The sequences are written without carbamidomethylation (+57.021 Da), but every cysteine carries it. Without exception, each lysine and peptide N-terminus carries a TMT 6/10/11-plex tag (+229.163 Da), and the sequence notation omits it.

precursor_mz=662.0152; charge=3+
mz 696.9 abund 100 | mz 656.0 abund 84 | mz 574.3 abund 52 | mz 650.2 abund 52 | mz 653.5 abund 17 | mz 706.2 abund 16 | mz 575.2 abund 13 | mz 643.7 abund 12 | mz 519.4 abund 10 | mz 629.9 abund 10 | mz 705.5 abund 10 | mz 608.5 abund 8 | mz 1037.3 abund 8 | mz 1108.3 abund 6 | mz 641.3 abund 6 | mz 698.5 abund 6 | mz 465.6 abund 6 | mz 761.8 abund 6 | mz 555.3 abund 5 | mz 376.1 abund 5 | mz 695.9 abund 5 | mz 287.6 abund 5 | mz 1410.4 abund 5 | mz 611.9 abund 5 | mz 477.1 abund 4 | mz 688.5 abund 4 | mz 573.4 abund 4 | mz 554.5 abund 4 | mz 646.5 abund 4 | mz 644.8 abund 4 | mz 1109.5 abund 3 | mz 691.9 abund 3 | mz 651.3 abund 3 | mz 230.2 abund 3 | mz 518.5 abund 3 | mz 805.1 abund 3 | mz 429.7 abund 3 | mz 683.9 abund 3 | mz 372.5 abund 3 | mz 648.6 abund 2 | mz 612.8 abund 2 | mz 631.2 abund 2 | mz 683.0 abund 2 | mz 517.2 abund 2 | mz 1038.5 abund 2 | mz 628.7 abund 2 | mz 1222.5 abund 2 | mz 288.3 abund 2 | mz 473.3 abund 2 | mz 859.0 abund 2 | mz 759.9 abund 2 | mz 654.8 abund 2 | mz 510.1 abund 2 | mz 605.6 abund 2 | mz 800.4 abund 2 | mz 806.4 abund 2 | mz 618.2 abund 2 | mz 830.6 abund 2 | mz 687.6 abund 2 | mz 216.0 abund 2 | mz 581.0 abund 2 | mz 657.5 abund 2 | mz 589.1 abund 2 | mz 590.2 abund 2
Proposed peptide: STVEDFEANTSPTK (secure, 99%)
PTMs: only the fixed ones
Elemental formula: C80[13C]8H140N18[15N]2O31
Monoisotopic mass: 1983.0202 Da
Precursor mass error: +1.8 ppm
Cleavages seen: 7 of 13
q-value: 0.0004
Neutral mass: 1983.024 Da
Fragment annotation: 287.6 [y3++], 376.1 [y1], 477.1 [y2], 517.2 [b3], 519.4 [b7++], 554.5 [b8++], 574.3 [y3], 575.2 [y3 iso1], 653.5 [b10-H2O++ or b10-NH3++], 656.0 [parent-H2O+++], 696.9 [b11-H2O++], 706.2 [b11++], 1037.3 [b7], 1108.3 [b8], 1222.5 [b9], 1410.4 [b11]

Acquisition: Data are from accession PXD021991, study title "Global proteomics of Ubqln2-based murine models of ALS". The study's record names Homo sapiens and Mus musculus. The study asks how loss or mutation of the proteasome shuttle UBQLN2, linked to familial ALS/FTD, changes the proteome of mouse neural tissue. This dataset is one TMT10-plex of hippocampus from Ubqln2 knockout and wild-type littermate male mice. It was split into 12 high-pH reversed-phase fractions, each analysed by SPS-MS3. Sample conditions: material: hippocampus; tmt channels: Ubqln2 knockout and wild type littermates mixed; method: TMT10-plex SPS-MS3, Orbitrap Fusion; fraction: 10. Proteins were digested with trypsin. Fragmentation mode: CID. Fragment m/z values are accurate only to about 0.5.